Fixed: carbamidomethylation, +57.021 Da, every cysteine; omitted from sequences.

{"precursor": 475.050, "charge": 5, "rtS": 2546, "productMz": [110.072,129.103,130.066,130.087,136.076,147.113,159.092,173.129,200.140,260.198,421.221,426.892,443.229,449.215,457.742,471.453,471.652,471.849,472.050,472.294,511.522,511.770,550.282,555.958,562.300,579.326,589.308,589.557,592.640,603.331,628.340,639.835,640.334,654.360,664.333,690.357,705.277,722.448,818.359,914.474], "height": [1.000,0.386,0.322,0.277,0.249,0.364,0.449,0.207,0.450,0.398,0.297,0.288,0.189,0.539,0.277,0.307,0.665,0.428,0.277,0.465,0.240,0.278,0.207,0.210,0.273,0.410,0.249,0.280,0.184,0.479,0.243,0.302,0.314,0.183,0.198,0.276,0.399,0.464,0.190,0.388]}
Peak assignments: 147.113: y1, 260.198: y2, 654.360: y5, 914.474: y7, 457.742: y7^2, 639.835: y10^2, 426.892: y10^3, 579.326: b5, 129.103: y1-H2O, 130.087: y1-NH3, 449.215: b4-NH3, 562.300: b5-NH3, 690.357: b6-NH3, 664.333: b11-NH3^2, 471.453: prec-H2O^5, 471.652: prec-NH3^5, 110.072: H immonium, 136.076: Y immonium, 159.092: W immonium, 471.849: prec-NH3^5+i, 472.050: prec-NH3^5+2i, 640.334: y10^2+i
Proposed peptide: QSLHLQWTVHNLPYHQELK [highly likely, 90%]
PTMs: none | Formula: C109H163N31O29 | Theoretical neutral mass: 2370.2233 Da | Share of listed intensity explained: 61% | Bonds covered: 6 of 18 | Source protein: Oncostatin-M-specific receptor subunit beta (OSMR, Q99650) | Measured neutral mass: 2370.214 Da | Stretches of unproven order: Q1-L5, Q6-V9, H10-L12, P13-Y14, H15-E17

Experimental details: The sample was taken from Homo sapiens. The proteins underwent trypsin digestion. Which fragmentation method? HCD.